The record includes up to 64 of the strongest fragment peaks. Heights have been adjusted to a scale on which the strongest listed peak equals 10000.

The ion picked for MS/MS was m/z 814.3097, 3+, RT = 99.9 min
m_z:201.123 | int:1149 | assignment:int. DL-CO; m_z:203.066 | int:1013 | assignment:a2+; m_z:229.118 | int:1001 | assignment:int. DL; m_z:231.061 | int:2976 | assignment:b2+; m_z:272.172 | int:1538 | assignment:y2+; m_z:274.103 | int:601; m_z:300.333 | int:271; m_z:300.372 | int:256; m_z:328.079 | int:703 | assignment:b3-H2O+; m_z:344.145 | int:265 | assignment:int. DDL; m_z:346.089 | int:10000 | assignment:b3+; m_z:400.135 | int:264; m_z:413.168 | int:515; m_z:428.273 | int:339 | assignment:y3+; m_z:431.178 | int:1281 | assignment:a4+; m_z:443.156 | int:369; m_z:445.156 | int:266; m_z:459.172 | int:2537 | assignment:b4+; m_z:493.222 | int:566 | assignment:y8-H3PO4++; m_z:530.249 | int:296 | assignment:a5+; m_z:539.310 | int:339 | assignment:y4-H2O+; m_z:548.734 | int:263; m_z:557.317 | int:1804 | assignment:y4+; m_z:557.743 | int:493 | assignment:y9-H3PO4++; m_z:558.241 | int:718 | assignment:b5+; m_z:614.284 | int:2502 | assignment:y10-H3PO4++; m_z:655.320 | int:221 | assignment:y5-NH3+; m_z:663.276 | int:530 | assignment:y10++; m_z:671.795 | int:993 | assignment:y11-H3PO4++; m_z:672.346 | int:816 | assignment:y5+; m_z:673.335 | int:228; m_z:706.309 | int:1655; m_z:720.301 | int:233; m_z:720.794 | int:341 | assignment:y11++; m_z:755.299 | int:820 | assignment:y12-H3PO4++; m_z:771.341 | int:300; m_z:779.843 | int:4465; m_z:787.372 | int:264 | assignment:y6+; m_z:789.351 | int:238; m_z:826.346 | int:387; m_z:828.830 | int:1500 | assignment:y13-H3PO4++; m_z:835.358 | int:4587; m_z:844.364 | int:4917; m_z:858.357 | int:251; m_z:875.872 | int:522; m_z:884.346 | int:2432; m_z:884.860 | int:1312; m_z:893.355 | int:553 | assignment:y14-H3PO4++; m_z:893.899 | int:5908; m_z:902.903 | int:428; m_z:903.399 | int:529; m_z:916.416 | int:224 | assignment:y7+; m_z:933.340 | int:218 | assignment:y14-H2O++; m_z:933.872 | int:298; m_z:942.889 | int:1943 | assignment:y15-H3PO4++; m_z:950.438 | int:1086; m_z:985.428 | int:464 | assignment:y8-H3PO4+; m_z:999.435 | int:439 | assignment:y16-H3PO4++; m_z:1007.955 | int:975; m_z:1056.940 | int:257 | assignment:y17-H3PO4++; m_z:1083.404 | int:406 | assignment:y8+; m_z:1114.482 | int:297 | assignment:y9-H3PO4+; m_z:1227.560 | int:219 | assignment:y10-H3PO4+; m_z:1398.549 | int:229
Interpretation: DDDLVEFS[Phospho]DLES[Phospho]EDDERPR 0.99
Modifications: phosphorylation on S8 and phosphorylation on S12; Elemental formula: C93H143N25O48P2; Error: +3.3 ppm; Matched intensity: 54%; Precursor neutral mass: 2439.907 Da; Residues the ladder does not order: E6-S8, L10-E11, P18-R19

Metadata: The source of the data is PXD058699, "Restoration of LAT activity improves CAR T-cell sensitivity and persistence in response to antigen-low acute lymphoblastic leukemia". Sample origin: Homo sapiens. Sample details: strain: Jurkat (CD22BBz CAR clone) co-incubated with NALM6; material: cells; time: 15 min co-incubation; extract: phosphopeptides (TiO2 and Fe-NTA enrichment); fraction: high pH fraction 6. Proteolysis was carried out with trypsin. Measured on Q Exactive HF-X (HCD).